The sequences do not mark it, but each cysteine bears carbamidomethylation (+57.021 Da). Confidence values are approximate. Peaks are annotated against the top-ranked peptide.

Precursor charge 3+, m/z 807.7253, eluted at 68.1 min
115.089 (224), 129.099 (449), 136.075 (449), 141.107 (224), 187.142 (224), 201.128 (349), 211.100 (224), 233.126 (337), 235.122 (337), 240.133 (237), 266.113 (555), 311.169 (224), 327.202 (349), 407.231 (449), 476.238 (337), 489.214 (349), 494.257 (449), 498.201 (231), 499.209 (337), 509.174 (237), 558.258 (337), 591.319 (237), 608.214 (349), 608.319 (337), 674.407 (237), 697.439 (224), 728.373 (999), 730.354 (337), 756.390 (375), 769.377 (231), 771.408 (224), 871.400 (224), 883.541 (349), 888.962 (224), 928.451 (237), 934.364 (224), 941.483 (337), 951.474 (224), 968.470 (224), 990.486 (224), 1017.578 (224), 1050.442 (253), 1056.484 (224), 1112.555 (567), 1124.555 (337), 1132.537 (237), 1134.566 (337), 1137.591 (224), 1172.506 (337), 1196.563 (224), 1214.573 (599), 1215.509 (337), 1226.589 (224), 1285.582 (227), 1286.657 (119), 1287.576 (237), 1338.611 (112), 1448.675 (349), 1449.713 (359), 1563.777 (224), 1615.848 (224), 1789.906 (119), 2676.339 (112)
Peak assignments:
mz,ion
407.231,y3
494.257,y4
728.373,y6
1214.573,y10
1285.582,y11
1448.675,y12
1056.484,b19++
1196.563,y10-H2O
266.113,b3-H2O
327.202,INV internal
136.075,Y immonium
Ranking:
* EGPYSINVLYADEEIPHSPYK (probable, 90%)
PTMs: none
Molecular formula: C111H161N25O36
Precursor error: +0.2 ppm
Matched intensity: 26%
Measured neutral mass: 2420.154 Da
Order taken from the database: E1-L9, D12-I15, P16-H17, Y20-K21

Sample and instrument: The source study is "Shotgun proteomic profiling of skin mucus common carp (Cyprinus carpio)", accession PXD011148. organism=Cyprinus carpio. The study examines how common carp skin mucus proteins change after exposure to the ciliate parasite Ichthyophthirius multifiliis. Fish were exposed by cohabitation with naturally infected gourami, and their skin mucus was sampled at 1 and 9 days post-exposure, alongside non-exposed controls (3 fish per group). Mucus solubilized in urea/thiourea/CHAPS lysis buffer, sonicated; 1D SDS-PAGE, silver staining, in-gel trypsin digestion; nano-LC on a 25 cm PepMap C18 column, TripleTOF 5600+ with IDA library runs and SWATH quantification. Experimental condition: material: skin mucus; treatment: non-exposed control; group: non-exposed control. The protein sample was treated with trypsin for digestion. Acquisition was done on TripleTOF 5600.